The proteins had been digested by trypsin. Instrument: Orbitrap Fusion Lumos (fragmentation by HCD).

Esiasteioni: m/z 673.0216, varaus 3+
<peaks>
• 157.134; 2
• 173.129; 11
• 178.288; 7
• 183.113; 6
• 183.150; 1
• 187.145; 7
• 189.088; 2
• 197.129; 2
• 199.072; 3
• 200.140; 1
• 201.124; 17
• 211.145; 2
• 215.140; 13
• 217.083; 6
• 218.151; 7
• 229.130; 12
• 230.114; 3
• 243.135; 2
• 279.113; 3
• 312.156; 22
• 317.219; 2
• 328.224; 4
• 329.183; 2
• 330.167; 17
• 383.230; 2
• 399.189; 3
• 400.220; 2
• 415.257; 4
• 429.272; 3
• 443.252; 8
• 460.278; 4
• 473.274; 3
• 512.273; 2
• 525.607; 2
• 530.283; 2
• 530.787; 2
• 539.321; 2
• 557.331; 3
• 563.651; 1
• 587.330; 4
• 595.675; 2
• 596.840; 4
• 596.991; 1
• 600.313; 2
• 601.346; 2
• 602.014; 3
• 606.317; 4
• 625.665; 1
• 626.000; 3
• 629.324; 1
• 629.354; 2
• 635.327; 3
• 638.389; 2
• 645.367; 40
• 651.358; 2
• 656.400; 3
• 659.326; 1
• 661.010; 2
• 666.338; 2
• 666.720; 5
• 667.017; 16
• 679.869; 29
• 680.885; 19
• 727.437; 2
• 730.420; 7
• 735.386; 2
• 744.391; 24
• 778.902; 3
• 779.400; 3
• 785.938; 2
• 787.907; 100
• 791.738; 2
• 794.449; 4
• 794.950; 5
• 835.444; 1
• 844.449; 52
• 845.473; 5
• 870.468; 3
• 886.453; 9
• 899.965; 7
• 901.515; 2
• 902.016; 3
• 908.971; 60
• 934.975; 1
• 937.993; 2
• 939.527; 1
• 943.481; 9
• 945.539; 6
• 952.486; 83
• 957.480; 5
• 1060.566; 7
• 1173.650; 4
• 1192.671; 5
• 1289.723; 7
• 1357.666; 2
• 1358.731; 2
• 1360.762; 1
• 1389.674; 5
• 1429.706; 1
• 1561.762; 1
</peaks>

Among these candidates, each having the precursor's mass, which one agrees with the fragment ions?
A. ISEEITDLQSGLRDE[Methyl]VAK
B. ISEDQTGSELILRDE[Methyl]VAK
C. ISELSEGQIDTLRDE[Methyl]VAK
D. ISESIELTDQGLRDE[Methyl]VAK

The answer is C, ISELSEGQIDTLRDE[Methyl]VAK.

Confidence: 85%
Peak assignments: 787.907 = y14^2 | 952.486 = y17^2 | 908.971 = y16^2 | 844.449 = y15^2 | 679.869 = y12^2 | 744.391 = y13^2 | 312.156 = b3-H2O | 201.124 = b2 | 330.167 = b3 | 667.017 = parent-H2O^3 | 215.140 = TL internal | 173.129 = a2 | 943.481 = y17-H2O^2 | 443.252 = b4 | 187.145 = TL-CO internal | 218.151 = y2 | 899.965 = y16-H2O^2 | 1060.566 = y9 | 183.113 = b2-H2O | 217.083 = SE internal | 945.539 = y8 | 606.317 = y16^3 | 1173.650 = y10 | 415.257 = a4 | 460.278 = y4 | 587.330 = y10^2 | 635.327 = y17^3 | 779.400 = b14^2 | 199.072 = SE-H2O internal | 473.274 = y8^2 | 778.902 = y14-H2O^2 | 530.787 = y9^2 | 735.386 = y13-H2O^2 | 317.219 = y3 | 1358.731 = y12 | 651.358 = y11^2 | 243.135 = EL internal | 197.129 = TL-H2O internal | 189.088 = SE-CO internal | 530.283 = b5 | 512.273 = b5-H2O | 659.326 = b6 | 835.444 = y15-H2O^2 | 200.140 = y2-H2O